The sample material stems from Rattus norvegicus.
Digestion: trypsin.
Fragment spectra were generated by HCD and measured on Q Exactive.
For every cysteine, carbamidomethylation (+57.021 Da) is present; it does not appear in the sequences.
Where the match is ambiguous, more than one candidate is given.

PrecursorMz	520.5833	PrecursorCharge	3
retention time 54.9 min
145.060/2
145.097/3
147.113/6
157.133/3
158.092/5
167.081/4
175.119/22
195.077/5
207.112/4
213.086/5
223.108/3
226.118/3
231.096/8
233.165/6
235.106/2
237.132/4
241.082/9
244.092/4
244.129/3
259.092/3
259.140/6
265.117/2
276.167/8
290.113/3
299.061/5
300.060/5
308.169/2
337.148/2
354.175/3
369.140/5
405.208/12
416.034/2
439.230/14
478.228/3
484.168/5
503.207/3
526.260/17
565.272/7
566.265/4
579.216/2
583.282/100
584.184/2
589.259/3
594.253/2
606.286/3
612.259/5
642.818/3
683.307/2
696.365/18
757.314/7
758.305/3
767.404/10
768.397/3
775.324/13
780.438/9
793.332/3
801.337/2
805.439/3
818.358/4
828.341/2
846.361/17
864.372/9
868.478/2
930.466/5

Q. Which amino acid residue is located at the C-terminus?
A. The residue is arginine (R).

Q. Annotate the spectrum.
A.
y(1): 175.12
y(2): 276.17
y(3): 439.23
y(4): 526.26
y(5): 583.28
y(6): 696.37
y(7): 767.40
y(8): 930.47
b(2): 259.09
b(6): 793.33
b(7): 864.37
y(1)-17: 158.09
y(2)-17: 259.14
y(5)-18: 565.27
y(11)-17^2+: 642.82
b(2)-18: 241.08
b(3)-18: 369.14
b(4)-18: 484.17
b(5)-18: 612.26
b(6)-18: 775.32
b(7)-18: 846.36
a(2): 231.10
int. GS: 145.06
int. YA-28: 207.11
int. YA: 235.11
int. QD: 244.09
int. DK: 244.13
int. YT: 265.12
int. DKYA: 478.23

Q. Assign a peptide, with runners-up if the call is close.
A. EEQDKYAIGSYTR
Estimated probability: 99%